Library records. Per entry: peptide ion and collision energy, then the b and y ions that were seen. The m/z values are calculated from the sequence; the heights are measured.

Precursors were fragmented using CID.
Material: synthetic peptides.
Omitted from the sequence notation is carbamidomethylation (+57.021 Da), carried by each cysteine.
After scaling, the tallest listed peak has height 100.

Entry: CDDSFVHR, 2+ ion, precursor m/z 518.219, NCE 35
m/z: 175.119; Int: 31 y1
m/z: 276.065; Int: 37 b2
m/z: 279.661; Int: 2 y4++
m/z: 312.178; Int: 75 y2
m/z: 323.177; Int: 13 y5++
m/z: 380.690; Int: 33 y6++
m/z: 391.092; Int: 50 b3
m/z: 411.246; Int: 64 y3
m/z: 431.163; Int: 2 b7++
m/z: 438.204; Int: 5 y7++
m/z: 478.124; Int: 22 b4
m/z: 558.315; Int: 39 y4
m/z: 625.192; Int: 13 b5
m/z: 645.347; Int: 72 y5
m/z: 724.261; Int: 15 b6
m/z: 760.374; Int: 100 y6
m/z: 861.320; Int: 44 b7
m/z: 875.401; Int: 8 y7

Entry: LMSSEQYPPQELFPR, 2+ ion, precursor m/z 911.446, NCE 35
m/z: 272.172; Int: 2 y2
m/z: 419.240; Int: 6 y3
m/z: 532.324; Int: 3 y4
m/z: 661.367; Int: 3 y5
m/z: 676.297; Int: 3 b6
m/z: 789.425; Int: 3 y6
m/z: 839.360; Int: 32 b7
m/z: 886.478; Int: 5 y7
m/z: 936.413; Int: 1 b8
m/z: 983.531; Int: 100 y8
m/z: 1146.594; Int: 15 y9
m/z: 1161.525; Int: 2 b10
m/z: 1274.653; Int: 4 y10
m/z: 1290.567; Int: 2 b11
m/z: 1403.651; Int: 9 b12
m/z: 1550.720; Int: 8 b13

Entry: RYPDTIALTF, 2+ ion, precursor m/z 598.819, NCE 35
m/z: 267.134; Int: 16 y2
m/z: 380.218; Int: 3 y3
m/z: 409.214; Int: 3 b7++
m/z: 451.255; Int: 5 y4
m/z: 465.756; Int: 14 b8++
m/z: 516.280; Int: 100 b9++
m/z: 746.383; Int: 8 b6
m/z: 817.420; Int: 9 b7
m/z: 930.504; Int: 31 b8
m/z: 1031.552; Int: 4 b9

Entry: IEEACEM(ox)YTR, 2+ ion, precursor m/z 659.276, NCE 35
m/z: 243.134; Int: 46 b2
m/z: 276.167; Int: 21 y2
m/z: 358.158; Int: 2 y5++
m/z: 372.177; Int: 27 b3
m/z: 438.173; Int: 12 y6++
m/z: 439.230; Int: 41 y3
m/z: 443.214; Int: 23 b4
m/z: 473.691; Int: 8 y7++
m/z: 538.213; Int: 33 y8++
m/z: 586.265; Int: 36 y4
m/z: 603.244; Int: 30 b5
m/z: 715.308; Int: 56 y5
m/z: 732.287; Int: 10 b6
m/z: 875.339; Int: 88 y6
m/z: 879.322; Int: 13 b7
m/z: 946.376; Int: 86 y7
m/z: 1042.386; Int: 13 b8
m/z: 1075.418; Int: 100 y8
m/z: 1143.433; Int: 12 b9
m/z: 1204.461; Int: 5 y9

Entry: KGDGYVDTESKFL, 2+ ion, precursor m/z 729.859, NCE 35
m/z: 279.170; Int: 8 y2
m/z: 301.151; Int: 6 b3
m/z: 407.265; Int: 2 y3
m/z: 483.214; Int: 2 b9++
m/z: 494.297; Int: 9 y4
m/z: 521.235; Int: 4 b5
m/z: 526.730; Int: 1 b10++
m/z: 579.787; Int: 2 y10++
m/z: 590.778; Int: 7 b11++
m/z: 620.304; Int: 20 b6
m/z: 623.340; Int: 2 y5
m/z: 637.301; Int: 2 y11++
m/z: 664.312; Int: 100 b12++
m/z: 735.331; Int: 5 b7
m/z: 836.378; Int: 4 b8
m/z: 839.415; Int: 5 y7
m/z: 938.483; Int: 4 y8
m/z: 965.421; Int: 27 b9
m/z: 1052.453; Int: 26 b10
m/z: 1101.546; Int: 2 y9
m/z: 1158.568; Int: 8 y10
m/z: 1180.548; Int: 28 b11
m/z: 1273.595; Int: 1 y11
m/z: 1330.616; Int: 7 y12